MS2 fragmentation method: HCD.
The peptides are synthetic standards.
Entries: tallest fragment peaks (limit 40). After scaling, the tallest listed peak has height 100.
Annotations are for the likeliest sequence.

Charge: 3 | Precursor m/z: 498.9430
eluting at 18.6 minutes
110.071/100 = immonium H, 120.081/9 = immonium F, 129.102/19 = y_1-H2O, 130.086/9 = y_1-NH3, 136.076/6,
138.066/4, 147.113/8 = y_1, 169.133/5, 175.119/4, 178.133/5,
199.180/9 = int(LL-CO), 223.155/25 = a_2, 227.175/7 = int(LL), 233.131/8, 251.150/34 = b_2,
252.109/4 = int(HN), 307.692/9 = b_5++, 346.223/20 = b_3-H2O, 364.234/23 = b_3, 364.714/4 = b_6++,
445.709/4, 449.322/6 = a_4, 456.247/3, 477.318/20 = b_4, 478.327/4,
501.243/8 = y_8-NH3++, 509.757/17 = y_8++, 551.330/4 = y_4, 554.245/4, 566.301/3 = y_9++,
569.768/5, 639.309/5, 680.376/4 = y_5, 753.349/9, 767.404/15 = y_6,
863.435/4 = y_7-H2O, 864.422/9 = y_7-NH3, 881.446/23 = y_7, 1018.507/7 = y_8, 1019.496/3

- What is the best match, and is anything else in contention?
  HLLIHNSERTFK
Probability correct: 0.99
Other candidates: none found

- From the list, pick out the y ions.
  y1, y4, y5, y6, y7, y8 and y9.

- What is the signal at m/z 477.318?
  The signal at m/z 477.318 is annotated b_4: the first 4 residues (HLLI), charge 1+.

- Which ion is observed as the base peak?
  The peak at m/z 110.071 is immonium H: the immonium ion of histidine.